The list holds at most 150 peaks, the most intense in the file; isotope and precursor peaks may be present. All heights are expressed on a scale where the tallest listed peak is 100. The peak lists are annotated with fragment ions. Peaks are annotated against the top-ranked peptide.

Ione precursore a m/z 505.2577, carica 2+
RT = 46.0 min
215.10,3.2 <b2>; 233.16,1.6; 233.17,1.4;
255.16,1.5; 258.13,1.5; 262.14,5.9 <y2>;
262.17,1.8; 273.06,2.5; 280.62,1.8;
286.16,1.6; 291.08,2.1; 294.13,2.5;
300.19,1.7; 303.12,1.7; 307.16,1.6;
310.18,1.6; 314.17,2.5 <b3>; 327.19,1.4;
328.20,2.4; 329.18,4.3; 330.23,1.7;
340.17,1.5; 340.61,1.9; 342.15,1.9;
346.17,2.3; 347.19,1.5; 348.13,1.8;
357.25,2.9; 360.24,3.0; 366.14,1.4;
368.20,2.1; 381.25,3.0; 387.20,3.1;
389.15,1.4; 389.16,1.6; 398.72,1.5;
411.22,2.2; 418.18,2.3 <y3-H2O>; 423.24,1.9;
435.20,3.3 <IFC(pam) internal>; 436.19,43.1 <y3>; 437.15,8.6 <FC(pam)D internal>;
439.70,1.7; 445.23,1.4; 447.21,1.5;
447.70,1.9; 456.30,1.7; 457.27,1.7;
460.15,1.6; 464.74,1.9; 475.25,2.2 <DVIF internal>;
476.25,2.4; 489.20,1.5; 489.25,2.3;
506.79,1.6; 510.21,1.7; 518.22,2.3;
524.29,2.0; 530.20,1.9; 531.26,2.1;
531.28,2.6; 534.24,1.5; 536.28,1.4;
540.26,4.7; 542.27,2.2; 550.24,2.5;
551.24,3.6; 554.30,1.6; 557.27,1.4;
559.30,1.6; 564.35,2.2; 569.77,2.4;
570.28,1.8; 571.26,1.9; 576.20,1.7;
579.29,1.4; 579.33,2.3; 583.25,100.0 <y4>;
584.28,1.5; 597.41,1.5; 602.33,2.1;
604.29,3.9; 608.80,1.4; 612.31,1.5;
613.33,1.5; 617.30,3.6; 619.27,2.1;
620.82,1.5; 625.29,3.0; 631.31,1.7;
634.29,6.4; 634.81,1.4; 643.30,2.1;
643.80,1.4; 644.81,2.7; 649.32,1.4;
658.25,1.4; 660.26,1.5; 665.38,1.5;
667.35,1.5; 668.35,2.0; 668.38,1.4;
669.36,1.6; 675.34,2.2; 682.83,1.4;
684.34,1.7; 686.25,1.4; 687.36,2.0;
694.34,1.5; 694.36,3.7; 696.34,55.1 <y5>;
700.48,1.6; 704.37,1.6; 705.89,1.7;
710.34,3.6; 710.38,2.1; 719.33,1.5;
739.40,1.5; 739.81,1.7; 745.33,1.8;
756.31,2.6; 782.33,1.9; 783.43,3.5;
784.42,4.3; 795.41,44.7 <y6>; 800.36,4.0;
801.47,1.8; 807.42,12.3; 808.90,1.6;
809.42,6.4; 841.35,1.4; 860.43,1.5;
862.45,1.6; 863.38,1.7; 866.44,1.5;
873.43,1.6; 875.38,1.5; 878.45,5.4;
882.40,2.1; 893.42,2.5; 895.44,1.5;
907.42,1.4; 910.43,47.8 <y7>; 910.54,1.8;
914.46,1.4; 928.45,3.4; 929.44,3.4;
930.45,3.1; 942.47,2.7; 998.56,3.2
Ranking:
- VDVIFC(pam)DK 99%
Chemical formula: C45H72N10O14S
Theoretical neutral mass: 1008.4950 Da
Explained intensity: 51%
Measured neutral mass: 1008.501 Da

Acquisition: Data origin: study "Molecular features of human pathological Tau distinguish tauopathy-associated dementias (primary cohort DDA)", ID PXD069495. The sample comes from Homo sapiens. Sample conditions: material: cerebral cortex; clinical group: Alzheimer disease; extract: sarkosyl-insoluble fraction. The digest was prepared with trypsin. The instrument used was timsTOF Pro.